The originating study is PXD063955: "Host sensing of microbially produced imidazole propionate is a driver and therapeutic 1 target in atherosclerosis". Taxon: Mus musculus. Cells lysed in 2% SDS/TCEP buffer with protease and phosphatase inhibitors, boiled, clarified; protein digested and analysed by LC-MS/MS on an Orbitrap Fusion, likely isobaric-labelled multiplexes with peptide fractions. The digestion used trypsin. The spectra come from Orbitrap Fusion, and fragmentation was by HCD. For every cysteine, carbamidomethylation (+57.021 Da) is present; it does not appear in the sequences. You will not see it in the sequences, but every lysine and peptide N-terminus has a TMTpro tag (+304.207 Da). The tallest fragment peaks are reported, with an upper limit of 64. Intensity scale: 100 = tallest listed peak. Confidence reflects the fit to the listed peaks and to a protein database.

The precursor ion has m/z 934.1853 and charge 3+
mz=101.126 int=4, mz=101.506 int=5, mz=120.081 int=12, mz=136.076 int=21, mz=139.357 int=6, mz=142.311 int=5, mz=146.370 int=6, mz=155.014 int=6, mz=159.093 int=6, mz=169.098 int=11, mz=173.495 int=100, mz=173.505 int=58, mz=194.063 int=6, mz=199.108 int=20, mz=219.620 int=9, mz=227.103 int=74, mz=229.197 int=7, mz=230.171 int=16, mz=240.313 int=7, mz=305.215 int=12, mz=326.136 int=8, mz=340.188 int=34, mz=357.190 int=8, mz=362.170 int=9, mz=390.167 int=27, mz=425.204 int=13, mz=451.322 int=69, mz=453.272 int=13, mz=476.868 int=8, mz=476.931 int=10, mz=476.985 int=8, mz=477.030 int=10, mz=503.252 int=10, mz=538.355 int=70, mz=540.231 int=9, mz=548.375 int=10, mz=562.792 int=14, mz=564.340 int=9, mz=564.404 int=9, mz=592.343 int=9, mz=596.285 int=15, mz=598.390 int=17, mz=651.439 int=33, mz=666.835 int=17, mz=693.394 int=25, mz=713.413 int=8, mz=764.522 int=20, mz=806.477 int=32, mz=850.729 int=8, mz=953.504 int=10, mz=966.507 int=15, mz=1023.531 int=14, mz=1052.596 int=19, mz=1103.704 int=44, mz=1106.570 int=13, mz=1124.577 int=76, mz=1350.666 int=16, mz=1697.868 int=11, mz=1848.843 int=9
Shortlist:
1. TWTLCGTPEYLAPEIILSK | very high, 99%
Modified residues: only the fixed ones
Theoretical neutral mass: 2799.5378 Da
Precursor error: -1.3 ppm
Matched intensity: 59%
Fragment ions:
  136.076 immonium Y
  159.093 immonium W
  169.098 int AP
  199.108 int TP
  227.103 int PE
  305.215 tag ion
  340.188 int PEI
  390.167 int PEY
  451.322 y1+
  453.272 int PEII
  503.252 int PEYL
  538.355 y2+
  592.343 b2+
  651.439 y3+
  693.394 b3+
  764.522 y4+
  806.477 b4+
  966.507 b5+
  1023.531 b6+
  1103.704 y7+
  1106.570 b7-H2O+
  1124.577 b7+
  1350.666 b9+
  1697.868 b12+